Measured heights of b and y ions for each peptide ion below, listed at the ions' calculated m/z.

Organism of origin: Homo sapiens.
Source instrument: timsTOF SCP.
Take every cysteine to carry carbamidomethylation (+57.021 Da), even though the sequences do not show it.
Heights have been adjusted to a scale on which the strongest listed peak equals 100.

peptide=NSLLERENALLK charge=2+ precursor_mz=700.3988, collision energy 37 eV
260.197	70	y2
373.281	76	y3
444.318	100	y4
558.361	63	y5
713.394	65	b6
842.437	34	b7
843.505	43	y7
972.547	59	y8
1027.517	15	b9
1085.631	32	y9
1140.601	50	b10

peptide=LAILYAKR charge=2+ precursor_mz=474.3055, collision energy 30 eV
298.213	80	b3
374.251	28	y3
411.297	49	b4
537.314	78	y4
645.397	33	b6
650.398	100	y5
763.482	54	y6
834.520	100	y7

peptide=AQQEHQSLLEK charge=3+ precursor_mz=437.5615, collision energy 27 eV
276.155	51	y2
389.239	62	y3
427.740	94	y7++
492.261	83	y8++
502.324	45	y4
589.356	67	y5
620.320	100	y10++
722.322	42	b6
809.354	44	b7
854.473	40	y7

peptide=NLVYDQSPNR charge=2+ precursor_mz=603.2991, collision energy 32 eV
228.134	74	b2
327.203	62	b3
386.215	77	y3
473.247	100	y4
601.305	87	y5
716.332	81	y6
820.384	67	b7
879.396	63	y7
978.464	30	y8

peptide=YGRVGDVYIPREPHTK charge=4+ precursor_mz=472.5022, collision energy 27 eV
248.160	57	y2
385.219	52	y3
432.738	59	y7++
476.262	67	b4
482.272	30	y4
489.280	54	y8++
533.283	44	b5
570.812	100	y9++
611.315	34	y5
648.310	64	b6
703.365	45	b12++
747.378	26	b7
755.904	45	y13++
862.466	29	y15++
864.469	25	y7
910.442	63	b8

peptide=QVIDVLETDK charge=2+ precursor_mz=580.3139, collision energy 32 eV
228.134	43	b2
262.140	36	y2
341.218	34	b3
363.187	81	y3
456.245	33	b4
492.230	40	y4
555.314	37	b5
605.314	100	y5
704.383	51	y6
819.409	43	y7
932.494	45	y8

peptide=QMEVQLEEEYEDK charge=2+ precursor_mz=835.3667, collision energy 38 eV
389.149	48	b3
391.182	17	y3
488.217	40	b4
554.246	100	y4
683.288	69	y5
729.360	43	b6
941.373	48	y7

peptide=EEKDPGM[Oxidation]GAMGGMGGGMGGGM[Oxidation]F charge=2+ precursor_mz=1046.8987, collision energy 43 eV
313.122	49	y2
370.143	41	y3
502.214	71	b4
615.227	56	y6
656.289	69	b6
672.248	50	y7
729.269	54	y8
860.345	100	b8
931.383	35	b9
1031.374	45	y12

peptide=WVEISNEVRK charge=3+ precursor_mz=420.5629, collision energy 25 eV
286.155	44	b2
303.214	47	y2
366.704	99	y6++
402.282	77	y3
415.198	60	b3
423.246	82	y7++
487.767	96	y8++
531.325	44	y4
537.301	55	y9++
645.368	80	y5
732.400	100	y6
845.484	32	y7
974.527	32	y8

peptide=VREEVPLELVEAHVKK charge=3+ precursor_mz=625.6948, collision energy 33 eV
355.695	58	b6++
476.759	100	b8++
514.262	61	b4
582.372	94	y5
613.330	49	b5
631.877	68	y11++
710.383	73	b6
711.415	37	y6
800.938	66	b14++
810.483	64	y7
823.467	71	b7
888.504	35	y15++
923.567	96	y8
952.510	45	b8
1052.610	26	y9
1065.594	60	b9

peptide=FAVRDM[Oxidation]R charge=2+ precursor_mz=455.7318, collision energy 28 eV
219.113	12	b2
318.181	8	b3
322.154	32	y2
437.181	18	y3
474.282	13	b4
589.309	100	b5
593.282	7	y4
692.351	6	y5
736.345	6	b6
763.388	9	y6

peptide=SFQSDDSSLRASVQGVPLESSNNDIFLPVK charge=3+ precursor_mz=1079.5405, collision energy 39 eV
343.234	80	y3
363.166	33	b3
456.318	67	y4
680.252	44	b6
786.917	73	y14++
832.897	77	b16++
881.424	100	b17++
928.991	66	y17++
1059.583	43	y9
1089.519	71	b21++
1508.698	28	b14

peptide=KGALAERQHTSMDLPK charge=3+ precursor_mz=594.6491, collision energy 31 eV
257.161	70	b3
357.250	63	y3
713.349	80	b13++
763.393	81	y13++
769.891	100	b14++
798.912	91	y14++
827.422	80	y15++

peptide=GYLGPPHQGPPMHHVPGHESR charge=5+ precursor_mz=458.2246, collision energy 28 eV
391.194	37	y3
502.751	24	b10++
528.253	41	y4
585.274	40	y5
682.327	100	y6
781.395	58	y7
783.373	44	y14++
803.391	41	b15++
918.454	23	y8